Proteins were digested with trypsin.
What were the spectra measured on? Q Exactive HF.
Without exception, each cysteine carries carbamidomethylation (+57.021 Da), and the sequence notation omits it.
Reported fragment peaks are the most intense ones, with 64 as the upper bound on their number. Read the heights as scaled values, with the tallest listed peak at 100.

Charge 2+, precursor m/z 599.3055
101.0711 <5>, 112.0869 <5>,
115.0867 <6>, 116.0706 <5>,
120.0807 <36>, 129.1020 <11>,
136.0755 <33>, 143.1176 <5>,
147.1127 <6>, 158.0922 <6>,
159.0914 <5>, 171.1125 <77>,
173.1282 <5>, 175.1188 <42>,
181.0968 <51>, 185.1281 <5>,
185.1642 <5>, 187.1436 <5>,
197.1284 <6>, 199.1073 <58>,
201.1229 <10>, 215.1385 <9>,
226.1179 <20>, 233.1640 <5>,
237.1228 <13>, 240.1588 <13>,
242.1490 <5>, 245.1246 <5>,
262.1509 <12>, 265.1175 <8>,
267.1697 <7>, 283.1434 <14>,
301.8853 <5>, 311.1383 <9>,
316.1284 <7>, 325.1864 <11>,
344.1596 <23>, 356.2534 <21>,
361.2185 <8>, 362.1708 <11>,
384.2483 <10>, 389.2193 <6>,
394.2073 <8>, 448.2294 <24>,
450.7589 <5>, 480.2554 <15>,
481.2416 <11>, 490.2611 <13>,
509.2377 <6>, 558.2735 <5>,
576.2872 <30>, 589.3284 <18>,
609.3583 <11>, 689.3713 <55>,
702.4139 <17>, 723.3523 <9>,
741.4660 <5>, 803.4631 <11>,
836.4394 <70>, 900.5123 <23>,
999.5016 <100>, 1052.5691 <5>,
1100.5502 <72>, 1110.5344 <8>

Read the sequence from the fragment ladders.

Precursor: m/z 599.3055; charge: 2+; neutral mass: 1196.596 Da.

y ions: C-terminus first, starting mass water plus a proton (19.018):
y1 175.1188: +156.1010 = R
y2 262.1509: +87.0321 = S
y3 448.2294: +186.0785 = W
y4 576.2872: +128.0578 = Q
y5 689.3713: +113.0841 = L/I
y6 836.4394: +147.0681 = F
y7 999.5016: +163.0622 = Y
y8 1100.5502: +101.0486 = T
The last y ion falls 97.05 short of MH+, which corresponds to P

b series | from N-terminus | start H+ (1.007):
b2 199.1073: +198.1000 = perhaps P + T (order unknown)
b3 362.1708: +163.0635 = Y
b4 509.2377: +147.0669 = F

The spectrum is assigned to PTYFLQWSR, calculated mass 1196.598 Da. The mass differences alone cannot distinguish L from I.

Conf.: 0.99
Fragment matches:
mz,ion
101.0711,imm Q
112.0869,imm R-NH3
120.0807,imm F
136.0755,imm Y
158.0922,y1-NH3
159.0914,imm W
171.1125,a2
175.1188,y1
181.0968,b2-H2O
199.1073,b2
237.1228,TY-CO internal
242.1490,LQ internal
245.1246,y2-NH3
262.1509,y2
265.1175,TY internal
283.1434,YF-CO internal
311.1383,YF internal
344.1596,b3-H2O
362.1708,b3
389.2193,FLQ internal
448.2294,y3
481.2416,a4
509.2377,b4
558.2735,y4-H2O
576.2872,y4
689.3713,y5
836.4394,y6
999.5016,y7
1100.5502,y8